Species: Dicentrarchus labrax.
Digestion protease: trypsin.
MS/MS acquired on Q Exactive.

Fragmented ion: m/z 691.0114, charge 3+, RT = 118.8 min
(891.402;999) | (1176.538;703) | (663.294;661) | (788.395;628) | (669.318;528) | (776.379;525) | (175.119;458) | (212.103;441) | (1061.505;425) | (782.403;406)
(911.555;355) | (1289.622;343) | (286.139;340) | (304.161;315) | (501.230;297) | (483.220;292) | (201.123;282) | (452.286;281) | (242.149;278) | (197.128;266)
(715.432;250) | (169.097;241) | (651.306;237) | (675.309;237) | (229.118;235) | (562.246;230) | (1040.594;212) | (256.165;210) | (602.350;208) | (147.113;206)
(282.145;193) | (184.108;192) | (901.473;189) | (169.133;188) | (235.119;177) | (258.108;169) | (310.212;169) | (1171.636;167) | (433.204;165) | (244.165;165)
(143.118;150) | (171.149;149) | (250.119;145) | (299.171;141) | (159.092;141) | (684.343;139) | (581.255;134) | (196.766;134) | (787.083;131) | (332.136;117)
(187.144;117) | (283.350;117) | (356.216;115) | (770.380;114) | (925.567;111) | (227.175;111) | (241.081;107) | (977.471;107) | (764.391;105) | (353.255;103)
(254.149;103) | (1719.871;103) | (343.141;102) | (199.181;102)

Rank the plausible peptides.
QAVSDPAILDGLDLTEEER (confidence 0.99)

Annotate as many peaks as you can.
169.097 → internal PA
175.119 → y1
199.181 → internal IL-CO
201.123 → internal LD-CO
227.175 → internal IL
229.118 → internal LD
282.145 → b3-NH3
286.139 → internal LDG
299.171 → b3
304.161 → y2
433.204 → y3
483.220 → b5-H2O
501.230 → b5
562.246 → y4
581.255 → b6-NH3
651.306 → b7-H2O
663.294 → y5
669.318 → b7
764.391 → b8-H2O
776.379 → y6
782.403 → b8
891.402 → y7
1061.505 → y9
1176.538 → y10
1289.622 → y11
Probably mixed in: HPDEPVLLQEPVIAALAEK (3+), giving y1 147.113, b2 235.119, y6 602.350, b6 675.309, y7 715.432, b7 788.395, b8 901.473, y9 911.555, y10 1040.594